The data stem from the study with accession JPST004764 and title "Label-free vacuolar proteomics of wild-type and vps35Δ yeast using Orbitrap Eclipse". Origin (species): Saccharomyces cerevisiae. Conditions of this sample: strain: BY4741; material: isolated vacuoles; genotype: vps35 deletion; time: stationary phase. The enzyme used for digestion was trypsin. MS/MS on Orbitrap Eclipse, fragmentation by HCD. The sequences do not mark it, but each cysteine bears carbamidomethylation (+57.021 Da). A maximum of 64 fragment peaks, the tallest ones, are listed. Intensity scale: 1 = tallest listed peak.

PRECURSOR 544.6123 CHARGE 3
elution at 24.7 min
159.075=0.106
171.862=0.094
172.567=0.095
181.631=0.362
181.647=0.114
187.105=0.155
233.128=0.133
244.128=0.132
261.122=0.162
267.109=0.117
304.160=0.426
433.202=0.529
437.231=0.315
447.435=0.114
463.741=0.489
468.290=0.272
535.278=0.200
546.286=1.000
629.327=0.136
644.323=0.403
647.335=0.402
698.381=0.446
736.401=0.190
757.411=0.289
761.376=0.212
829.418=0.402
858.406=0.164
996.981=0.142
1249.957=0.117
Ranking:
1) ASDKIEINNTLEER 0.99
Precursor mass error: -0.7 ppm; Share of listed intensity explained: 47%; Bond coverage: 8 of 13; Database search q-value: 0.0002; Protein: V-type proton ATPase subunit E (VMA4, P22203); Location: 193-206; Protein's organism: Saccharomyces cerevisiae
Marked peaks:
- b2, 159.075
- internal-DK, 244.128
- y2, 304.160
- y3, 433.202
- y4, 546.286
- y5-H2O, 629.327
- b6, 644.323
- y5, 647.335
- b7, 757.411
- y6, 761.376